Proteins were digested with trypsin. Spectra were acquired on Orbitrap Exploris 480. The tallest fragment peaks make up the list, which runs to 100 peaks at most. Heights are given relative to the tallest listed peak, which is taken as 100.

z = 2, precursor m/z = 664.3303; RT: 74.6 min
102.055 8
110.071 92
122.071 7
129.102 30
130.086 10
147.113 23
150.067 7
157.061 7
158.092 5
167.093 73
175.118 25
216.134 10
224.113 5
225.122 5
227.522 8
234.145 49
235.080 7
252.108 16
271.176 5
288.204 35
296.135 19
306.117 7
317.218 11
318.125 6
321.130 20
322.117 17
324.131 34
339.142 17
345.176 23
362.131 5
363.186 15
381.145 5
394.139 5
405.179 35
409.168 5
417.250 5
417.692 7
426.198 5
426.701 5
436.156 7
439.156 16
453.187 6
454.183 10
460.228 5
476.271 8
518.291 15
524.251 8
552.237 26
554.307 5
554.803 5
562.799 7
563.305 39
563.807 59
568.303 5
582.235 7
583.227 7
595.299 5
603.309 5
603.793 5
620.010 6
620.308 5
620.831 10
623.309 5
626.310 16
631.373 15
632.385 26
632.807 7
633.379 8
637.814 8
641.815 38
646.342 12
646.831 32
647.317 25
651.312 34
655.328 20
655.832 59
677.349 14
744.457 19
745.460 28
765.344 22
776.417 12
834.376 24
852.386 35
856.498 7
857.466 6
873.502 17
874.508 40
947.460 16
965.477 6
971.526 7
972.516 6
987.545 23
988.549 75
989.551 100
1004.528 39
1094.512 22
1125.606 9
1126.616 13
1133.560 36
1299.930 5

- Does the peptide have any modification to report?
  Yes, this peptide carries carbamidomethylation on H1.

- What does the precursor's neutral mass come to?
  Using (m/z − 1.00728) × 2, the mass is 1326.646 Da.

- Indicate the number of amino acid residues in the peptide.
  Length: 11 residues.

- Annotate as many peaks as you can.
  147.11 = y1; 234.15 = y2; 363.19 = y3; 476.27 = y4; 563.31 = y5; 677.35 = y6; 776.42 = y7; 1004.53 = y9; 1133.56 = y10; 324.13 = b2; 439.16 = b3; 552.24 = b4; 651.31 = b5; 852.39 = b7; 426.70 = b7++; 965.48 = b8; 1094.51 = b9; 129.10 = y1-H2O; 130.09 = y1-NH3; 216.13 = y2-H2O; 345.18 = y3-H2O; 306.12 = b2-H2O; 834.38 = b7-H2O; 417.69 = b7-H2O++; 947.46 = b8-H2O; 167.09 = a1; 296.14 = a2; 524.25 = a4; 655.33 = precursor-H2O++; 102.06 = Imm-E; 110.07 = Imm-H

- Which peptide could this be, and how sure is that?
  #1 H(cam)EDLVNSIESK (confidence 85%)
#2 (cam)-HEDLVNSIESK (confidence 5%)

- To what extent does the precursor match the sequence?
  Theory gives m/z 664.3281; the error is then +3.4 ppm.

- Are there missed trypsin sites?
  None present.

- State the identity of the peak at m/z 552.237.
  The ion observed at m/z 552.237 is b4. It represents the first 4 residues (HEDL), charge 1+.